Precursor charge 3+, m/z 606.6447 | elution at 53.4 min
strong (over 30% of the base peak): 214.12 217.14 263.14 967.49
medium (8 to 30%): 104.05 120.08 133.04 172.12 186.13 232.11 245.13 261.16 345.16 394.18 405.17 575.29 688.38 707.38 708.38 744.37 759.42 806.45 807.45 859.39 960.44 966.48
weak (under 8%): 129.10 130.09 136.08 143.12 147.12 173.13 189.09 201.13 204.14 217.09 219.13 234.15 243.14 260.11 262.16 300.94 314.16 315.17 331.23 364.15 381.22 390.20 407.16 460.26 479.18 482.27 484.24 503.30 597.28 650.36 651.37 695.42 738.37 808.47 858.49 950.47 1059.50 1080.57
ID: KM[Oxidation]LADIAVTDFDTFSK
Confidence: confident
Mass error: +11.3 ppm; Protein: Large ribosomal subunit protein bL20 (rplT, A0AB35FYJ0); Taxon: Leuconostoc gelidum
Assignments: 759.42 [b7]; 960.44 [y8]; 104.05 [immonium M]; 688.38 [b6]; 575.29 [b5]; 744.37 [y6]; 859.39 [y7]; 120.08 [immonium F]; 129.10 [y1-H2O]; 482.27 [y4]; 234.15 [y2]; 695.42 [b7-CH4SO]; 1059.50 [y9]; 381.22 [y3]; 147.12 [y1]; 858.49 [b8]; 479.18 [int(TDFD)]; 130.09 [y1-NH3]; 460.26 [b4]; 364.15 [int(TDF)]

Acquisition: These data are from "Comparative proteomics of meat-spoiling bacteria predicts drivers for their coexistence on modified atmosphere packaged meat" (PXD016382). Sample details: material: bacterial cells; medium: meat simulation medium; time: exponential growth phase. Digestion of the proteins employed trypsin. How were the spectra acquired? On Q Exactive HF-X, using HCD.